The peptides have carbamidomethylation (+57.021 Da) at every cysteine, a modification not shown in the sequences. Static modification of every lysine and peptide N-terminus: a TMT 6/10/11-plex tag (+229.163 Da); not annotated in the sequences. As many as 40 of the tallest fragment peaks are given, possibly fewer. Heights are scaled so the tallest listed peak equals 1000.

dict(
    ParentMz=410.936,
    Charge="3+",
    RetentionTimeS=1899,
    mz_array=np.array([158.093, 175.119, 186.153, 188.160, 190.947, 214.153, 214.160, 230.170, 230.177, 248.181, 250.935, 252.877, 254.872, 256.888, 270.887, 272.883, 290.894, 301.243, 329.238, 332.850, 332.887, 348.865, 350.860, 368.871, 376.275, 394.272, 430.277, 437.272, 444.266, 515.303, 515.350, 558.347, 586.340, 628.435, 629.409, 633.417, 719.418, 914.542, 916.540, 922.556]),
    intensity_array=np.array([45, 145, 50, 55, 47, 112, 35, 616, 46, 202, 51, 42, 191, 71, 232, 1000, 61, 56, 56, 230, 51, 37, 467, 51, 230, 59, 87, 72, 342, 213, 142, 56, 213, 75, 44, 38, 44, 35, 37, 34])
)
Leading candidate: VDAAIRK
Certainty: firm
Formula: C49[13C]8H101N13[15N]2O14
Calculated monoisotopic mass: 1229.7862 Da
Share of listed intensity explained: 36%
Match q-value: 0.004
Source protein: Stalled ribosome sensor GCN1 (Gcn1, E9PVA8)
Species: Mus musculus
Neutral mass: 1229.786 Da
Peak assignments:
  230.170 tag ion
  301.243 a1
  329.238 b1
  376.275 y1
  394.272 y5^2
  444.266 b2
  515.303 b3
  515.350 y2-NH3
  558.347 a4
  586.340 b4
  628.435 y3-NH3

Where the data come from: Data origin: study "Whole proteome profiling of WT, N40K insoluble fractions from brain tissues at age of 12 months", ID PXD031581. The biological material was derived from Mus musculus. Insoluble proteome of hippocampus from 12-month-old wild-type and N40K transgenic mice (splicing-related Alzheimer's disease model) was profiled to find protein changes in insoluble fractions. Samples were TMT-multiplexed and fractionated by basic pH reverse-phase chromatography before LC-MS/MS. The proteins were cleaved with trypsin. The measurements used Q Exactive HF as the mass spectrometer and HCD for fragmentation.